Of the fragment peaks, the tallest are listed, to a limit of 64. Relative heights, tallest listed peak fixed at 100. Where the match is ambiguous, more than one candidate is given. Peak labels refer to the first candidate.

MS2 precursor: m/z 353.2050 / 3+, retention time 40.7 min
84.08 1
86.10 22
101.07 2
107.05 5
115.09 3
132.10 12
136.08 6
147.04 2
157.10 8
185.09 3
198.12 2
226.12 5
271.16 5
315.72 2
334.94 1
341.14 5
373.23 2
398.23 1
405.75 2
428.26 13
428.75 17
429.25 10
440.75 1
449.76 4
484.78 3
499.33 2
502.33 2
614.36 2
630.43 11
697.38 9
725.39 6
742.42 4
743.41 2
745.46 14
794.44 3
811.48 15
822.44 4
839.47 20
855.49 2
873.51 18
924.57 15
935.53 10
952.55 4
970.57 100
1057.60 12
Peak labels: [(132.10, "y1"), (502.33, "y4"), (630.43, "y5"), (315.72, "y5^2"), (745.46, "y6"), (373.23, "y6^2"), (873.51, "y7"), (970.57, "y8"), (185.09, "b2"), (428.26, "y7-18^2"), (428.75, "y7-17^2"), (952.55, "y8-18"), (157.10, "a2"), (1057.60, "p"), (198.12, "internal PQ-28"), (226.12, "internal PQ"), (341.14, "internal PQD"), (499.33, "internal KRTL"), (84.08, "imm K-17"), (86.10, "imm L/I"), (101.07, "imm Q")]
Top hit: SPQDKRTLL (high)
PTMs: none; Error: +0.4 ppm; Intensity explained: 65%; Cleavages seen: 6 of 8; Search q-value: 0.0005; Protein's organism: Homo sapiens; Order not fixed by the main ion series: R6-L8

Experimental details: organism=Homo sapiens. Conditions of this sample: extract: MHC class I immunoprecipitated peptides. Proteolytic digestion was not part of the sample preparation. Measurements were performed with orbitrap as the instrument.